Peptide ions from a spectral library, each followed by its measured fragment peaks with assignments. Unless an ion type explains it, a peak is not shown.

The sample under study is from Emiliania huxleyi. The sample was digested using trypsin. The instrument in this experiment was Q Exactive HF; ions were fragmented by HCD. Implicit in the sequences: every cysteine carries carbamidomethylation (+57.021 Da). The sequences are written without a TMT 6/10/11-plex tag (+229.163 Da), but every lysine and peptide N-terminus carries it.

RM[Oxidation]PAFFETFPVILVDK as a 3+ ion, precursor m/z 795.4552
120.081	53	imm. F
169.134	41	int. PV-CO
197.129	37	int. PV
230.171	55	tag ion
310.213	17	int. PVI
376.276	100	y1
386.272	4	b1
491.303	26	y2
562.792	8	b7++
590.372	29	y3
604.310	7	b8-H2O++
613.317	6	b8++
703.456	18	y4
816.539	11	y5
1012.662	8	y7
Estimated probability: 99%